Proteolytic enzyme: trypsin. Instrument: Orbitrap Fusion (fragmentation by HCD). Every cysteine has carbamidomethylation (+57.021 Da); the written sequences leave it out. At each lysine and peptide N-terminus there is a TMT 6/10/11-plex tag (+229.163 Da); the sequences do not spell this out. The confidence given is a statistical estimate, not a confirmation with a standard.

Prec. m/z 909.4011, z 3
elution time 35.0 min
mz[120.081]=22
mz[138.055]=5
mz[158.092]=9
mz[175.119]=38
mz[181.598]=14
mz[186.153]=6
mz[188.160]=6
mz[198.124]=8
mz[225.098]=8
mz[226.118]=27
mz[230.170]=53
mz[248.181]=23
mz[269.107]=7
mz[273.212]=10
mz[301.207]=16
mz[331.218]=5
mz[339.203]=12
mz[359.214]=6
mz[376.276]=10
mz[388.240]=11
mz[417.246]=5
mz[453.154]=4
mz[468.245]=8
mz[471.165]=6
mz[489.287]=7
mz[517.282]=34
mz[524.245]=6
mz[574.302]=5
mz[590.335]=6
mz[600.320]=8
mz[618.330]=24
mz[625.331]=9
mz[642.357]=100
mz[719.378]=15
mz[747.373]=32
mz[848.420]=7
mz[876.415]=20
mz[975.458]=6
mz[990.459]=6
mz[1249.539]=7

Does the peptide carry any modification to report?
Negative.

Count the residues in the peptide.
Peptide length = 22 residues.

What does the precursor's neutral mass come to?
2725.181 Da, from (m/z − 1.00728) × 3.

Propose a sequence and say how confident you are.
ASETEENGSDSFMHSMDPQLER, confident

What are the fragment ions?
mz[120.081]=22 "imm(F)"
mz[138.055]=5 "unassigned"
mz[158.092]=9 "y1-NH3"
mz[175.119]=38 "y1"
mz[181.598]=14 "unassigned"
mz[186.153]=6 "unassigned"
mz[188.160]=6 "unassigned"
mz[198.124]=8 "int(PQ-CO)"
mz[225.098]=8 "int(HS)"
mz[226.118]=27 "int(PQ)"
mz[230.170]=53 "whole tag"
mz[248.181]=23 "unassigned"
mz[269.107]=7 "int(MH)"
mz[273.212]=10 "a1"
mz[301.207]=16 "b1"
mz[331.218]=5 "unassigned"
mz[339.203]=12 "int(PQL)"
mz[359.214]=6 "unassigned"
mz[376.276]=10 "unassigned"
mz[388.240]=11 "b2"
mz[417.246]=5 "y3"
mz[453.154]=4 "unassigned"
mz[468.245]=8 "int(PQLE)"
mz[471.165]=6 "int(HSMD)"
mz[489.287]=7 "a3"
mz[517.282]=34 "b3"
mz[524.245]=6 "unassigned"
mz[574.302]=5 "unassigned"
mz[590.335]=6 "a4"
mz[600.320]=8 "b4-H2O"
mz[618.330]=24 "b4"
mz[625.331]=9 "y5-NH3"
mz[642.357]=100 "y5"
mz[719.378]=15 "a5"
mz[747.373]=32 "b5"
mz[848.420]=7 "a6"
mz[876.415]=20 "b6"
mz[975.458]=6 "y8"
mz[990.459]=6 "b7"
mz[1249.539]=7 "b10"